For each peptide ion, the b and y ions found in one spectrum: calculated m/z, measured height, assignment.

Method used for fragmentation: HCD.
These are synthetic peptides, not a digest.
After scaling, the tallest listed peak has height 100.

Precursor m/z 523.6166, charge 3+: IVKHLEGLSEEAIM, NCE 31
150.058  100 "y1"
213.160  10 "b2"
263.142  22 "y2"
341.255  1 "b3"
360.724  4 "b6++"
445.777  3 "b8++"
478.314  2 "b4"
489.293  5 "b9++"
553.814  23 "b10++"
591.398  3 "b5"
618.335  70 "b11++"
653.854  70 "b12++"
710.396  6 "b13++"
720.440  7 "b6"
777.462  2 "b7"
890.546  11 "b8"
977.578  4 "b9"
1106.620  3 "b10"
1235.663  4 "b11"
1306.700  12 "b12"

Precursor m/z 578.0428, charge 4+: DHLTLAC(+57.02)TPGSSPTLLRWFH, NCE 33
156.077  100 "y1"
253.093  26 "b2"
303.145  8 "y2"
326.177  8 "b6++"
366.177  18 "b3"
379.708  1 "y5++"
406.192  2 "b7++"
436.250  1 "y6++"
466.582  60 "y12+++"
467.225  24 "b4"
486.774  1 "y7++"
489.224  3 "y3"
500.265  15 "y13+++"
535.301  23 "y8++"
578.817  25 "y9++"
580.309  25 "b5"
622.333  13 "y10++"
645.326  8 "y4"
650.844  34 "y11++"
651.346  59 "b6"
699.370  94 "y12++"
749.894  6 "y13++"
758.410  11 "y5"
811.377  10 "b7"
871.494  3 "y6"
912.424  3 "b8"
972.541  5 "y7"
1069.594  15 "y8"
1156.626  3 "y9"
1243.658  5 "y10"
1300.680  2 "y11"

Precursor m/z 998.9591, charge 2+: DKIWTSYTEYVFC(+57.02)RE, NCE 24
148.060  9 "y1"
244.129  87 "b2"
304.162  11 "y2"
357.213  100 "b3"
464.192  22 "y3"
543.293  75 "b4"
611.261  69 "y4"
644.340  40 "b5"
710.329  28 "y5"
731.372  26 "b6"
820.856  27 "y12++"
873.392  35 "y6"
894.436  26 "b7"
925.433  53 "b14++"
941.446  57 "y14++"
995.483  16 "b8"
1002.435  30 "y7"
1103.483  68 "y8"
1266.546  20 "y9"
1287.589  15 "b10"
1353.578  53 "y10"
1386.658  17 "b11"
1454.626  45 "y11"
1640.705  13 "y12"

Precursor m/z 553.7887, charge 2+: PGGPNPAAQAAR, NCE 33
155.081  27 "b2"
175.119  19 "y1"
212.103  29 "b3"
342.693  12 "y7++"
423.199  16 "b5"
448.241  8 "y9++"
516.289  9 "y5"
587.326  6 "y6"
662.326  12 "b8"
684.379  100 "y7"
798.422  8 "y8"
895.474  9 "y9"
952.496  13 "y10"
1009.517  22 "y11"

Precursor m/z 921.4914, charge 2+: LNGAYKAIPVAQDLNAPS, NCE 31
106.050  1 "y1"
203.103  100 "y2"
228.134  7 "b2"
274.140  12 "y3"
285.156  6 "b3"
356.193  5 "b4"
388.183  2 "y4"
519.256  4 "b5"
613.848  1 "b12++"
647.351  5 "b6"
671.362  7 "b13++"
718.388  26 "b7"
727.904  1 "b14++"
820.444  13 "b16++"
831.472  44 "b8"
1011.511  6 "y10"
1027.594  8 "b10"
1098.631  6 "b11"
1226.689  2 "b12"
1341.716  3 "b13"
1454.800  1 "b14"
1568.843  1 "b15"
1639.880  3 "b16"

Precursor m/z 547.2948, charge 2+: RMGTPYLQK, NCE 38
147.113  100 "y1"
223.613  1 "b4++"
272.139  7 "b5++"
275.171  6 "y2"
288.149  1 "b2"
345.170  2 "b3"
388.255  4 "y3"
410.213  3 "b7++"
446.218  41 "b4"
543.271  3 "b5"
648.372  1 "y5"
706.334  47 "b6"
819.418  18 "b7"
947.477  8 "b8"

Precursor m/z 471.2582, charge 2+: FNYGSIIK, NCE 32
147.113  32 "y1"
260.197  46 "y2"
262.119  57 "b2"
340.703  2 "y6++"
373.281  10 "y3"
425.182  3 "b3"
460.313  17 "y4"
482.203  1 "b4"
517.334  58 "y5"
569.235  1 "b5"
680.398  100 "y6"
794.441  56 "y7"

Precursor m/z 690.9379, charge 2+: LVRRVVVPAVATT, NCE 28
120.066  8 "y1"
221.113  26 "y2"
292.150  2 "y3"
369.261  6 "b3"
411.787  8 "b7++"
460.314  5 "b8++"
495.832  25 "b9++"
525.362  4 "b4"
545.366  56 "b10++"
559.309  37 "y6"
580.885  88 "b11++"
584.862  3 "y11++"
624.430  2 "b5"
631.409  100 "b12++"
658.377  7 "y7"
723.499  5 "b6"
822.567  14 "b7"
1012.615  4 "y10"
1089.725  5 "b10"
1160.763  6 "b11"

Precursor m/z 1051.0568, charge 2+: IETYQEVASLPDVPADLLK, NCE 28
147.113  3 "y1"
260.197  3 "y2"
344.182  1 "b3"
373.281  4 "y3"
488.308  1 "y4"
635.304  6 "b5"
656.398  42 "y6"
755.466  14 "y7"
764.346  9 "b6"
863.415  12 "b7"
870.493  2 "y8"
934.452  11 "b8"
967.546  100 "y9"
1021.484  5 "b9"
1080.630  18 "y10"
1134.568  2 "b10"
1167.662  30 "y11"
1238.699  30 "y12"
1337.767  14 "y13"
1466.810  9 "y14"

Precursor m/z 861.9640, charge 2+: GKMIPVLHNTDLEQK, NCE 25
186.124  11 "b2"
275.171  10 "y2"
430.248  38 "b4"
517.298  9 "y4"
647.344  23 "y11++"
703.886  8 "y12++"
739.453  9 "b7"
769.406  12 "y13++"
788.911  10 "b14++"
984.474  18 "y8"
1097.559  8 "y9"
1206.630  9 "b11"
1293.680  100 "y11"
1448.757  10 "b13"

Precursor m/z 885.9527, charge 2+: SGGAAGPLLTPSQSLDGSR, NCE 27
175.119  6 "y1"
202.082  4 "b3"
273.119  11 "b4"
319.172  18 "y3"
344.156  13 "b5"
401.178  10 "b6"
434.199  2 "y4"
473.733  2 "y9++"
547.283  3 "y5"
611.315  13 "b8"
634.315  5 "y6"
685.867  19 "y13++"
714.378  13 "y14++"
724.399  15 "b9"
749.897  3 "y15++"
762.374  2 "y7"
825.446  13 "b10"
849.406  4 "y8"
946.459  100 "y9"
1047.506  81 "y10"
1160.591  31 "y11"
1273.675  4 "y12"
1370.727  28 "y13"
1427.749  17 "y14"
1498.786  3 "y15"

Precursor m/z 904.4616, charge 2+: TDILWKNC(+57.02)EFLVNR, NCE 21
175.119  3 "y1"
289.162  18 "y2"
330.166  19 "b3"
388.230  10 "y3"
443.250  17 "b4"
501.314  4 "y4"
516.253  2 "b8++"
590.301  8 "y9++"
629.329  26 "b5"
648.383  11 "y5"
683.340  32 "y10++"
739.882  21 "y11++"
757.424  6 "b6"
796.424  100 "y12++"
871.467  4 "b7"
937.456  11 "y7"
1051.499  44 "y8"
1179.594  30 "y9"
1365.673  14 "y10"

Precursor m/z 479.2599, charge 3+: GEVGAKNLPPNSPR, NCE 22
175.119  3 "y1"
187.071  31 "b2"
272.172  1 "y2"
285.653  3 "y5++"
286.140  7 "b3"
334.180  99 "y6++"
343.161  2 "b4"
359.204  3 "y3"
385.214  8 "b8++"
390.722  2 "y7++"
414.198  10 "b5"
433.740  18 "b9++"
447.743  1 "y8++"
473.247  50 "y4"
482.267  2 "b10++"
511.791  3 "y9++"
542.293  3 "b6"
547.309  7 "y10++"
570.299  100 "y5"
575.820  55 "y11++"
582.804  1 "b12++"
625.354  49 "y12++"
656.336  21 "b7"
667.352  42 "y6"
769.420  51 "b8"
780.436  1 "y7"
894.479  2 "y8"

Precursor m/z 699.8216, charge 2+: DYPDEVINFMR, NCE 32
175.119  19 "y1"
279.098  9 "b2"
306.159  8 "y2"
453.228  12 "y3"
560.776  83 "y9++"
567.271  53 "y4"
680.355  90 "y5"
779.423  57 "y6"
908.466  73 "y7"
1023.493  91 "y8"
1120.546  100 "y9"